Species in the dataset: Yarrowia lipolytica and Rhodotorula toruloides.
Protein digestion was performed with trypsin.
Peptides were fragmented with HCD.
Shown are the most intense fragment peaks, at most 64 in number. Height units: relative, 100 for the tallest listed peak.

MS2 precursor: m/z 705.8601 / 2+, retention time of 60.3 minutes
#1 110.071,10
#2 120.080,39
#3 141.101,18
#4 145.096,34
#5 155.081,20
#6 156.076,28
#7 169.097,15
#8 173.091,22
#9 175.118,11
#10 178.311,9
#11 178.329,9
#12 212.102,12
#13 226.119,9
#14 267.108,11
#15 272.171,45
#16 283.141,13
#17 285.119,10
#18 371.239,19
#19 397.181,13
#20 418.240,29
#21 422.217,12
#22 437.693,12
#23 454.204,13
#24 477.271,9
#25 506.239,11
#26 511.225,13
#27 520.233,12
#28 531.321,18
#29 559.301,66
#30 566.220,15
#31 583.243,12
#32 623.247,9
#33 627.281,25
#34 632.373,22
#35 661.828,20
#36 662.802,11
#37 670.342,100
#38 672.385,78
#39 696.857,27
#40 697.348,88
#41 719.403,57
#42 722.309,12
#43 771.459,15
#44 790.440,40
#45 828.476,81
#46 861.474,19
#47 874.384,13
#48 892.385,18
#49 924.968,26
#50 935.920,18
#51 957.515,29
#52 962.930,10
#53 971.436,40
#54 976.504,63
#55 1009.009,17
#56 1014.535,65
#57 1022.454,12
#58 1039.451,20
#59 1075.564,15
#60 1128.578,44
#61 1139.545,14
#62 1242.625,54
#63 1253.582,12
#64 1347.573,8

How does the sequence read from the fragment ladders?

The precursor m/z of 705.8601 at charge 2+ translates to a neutral mass of 1409.706 Da.

y ions read from the C-terminal end; the starting point is water plus a proton (19.018):
y1 175.118: +156.100 = R
y2 272.171: +97.053 = P
y3 371.239: +99.068 = V
y5 559.301: +188.062 = a gap consistent with G + M, or S + T
y6 672.385: +113.084 = L/I
y7 771.459: +99.074 = V
y8 828.476: +57.017 = G
y9 957.515: +129.039 = E
y10 1014.535: +57.020 = G
y11 1128.578: +114.043 = N
y12 1242.625: +114.047 = N
MH+ minus the last y ion: 168.09 = a gap consistent with A + P

The b series goes from the N-terminus, and its starting value is a proton (1.007):
b2 169.097: +168.090 = a gap consistent with A + P
b3 283.141: +114.044 = N
b4 397.181: +114.040 = N
b5 454.204: +57.023 = G
b6 583.243: +129.039 = E
b(n) 1139.545: +556.302 = a stretch of undetermined residues
From the final b ion to the whole peptide (MH+ minus water): 253.16 = a gap consistent with P + R

Partial sequence: [gap 168.090]NNGEGVL[gap 188.062]VPR. L is written for L/I.

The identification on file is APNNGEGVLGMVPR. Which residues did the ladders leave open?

AP accounts for the 168.090 gap (calc. 168.090).
GM accounts for the 188.062 gap (calc. 188.062).
Its calculated mass is 1409.709 Da, and the precursor gives 1409.706.

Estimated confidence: almost certain
Peak identities: 141.10 a2 | 169.10 b2 | 175.12 y1 | 212.10 int PN | 272.17 y2 | 283.14 b3 | 371.24 y3 | 397.18 b4 | 454.20 b5 | 559.30 y5 | 566.22 b6-NH3 | 583.24 b6 | 623.25 b7-NH3 | 661.83 y13-NH3(2+) | 670.34 y13(2+) | 672.39 y6 | 696.86 precursor-H2O(2+) | 697.35 precursor-NH3(2+) | 722.31 b8-NH3 | 771.46 y7 | 828.48 y8 | 957.52 y9 | 1014.54 y10 | 1128.58 y11 | 1139.55 b12 | 1242.63 y12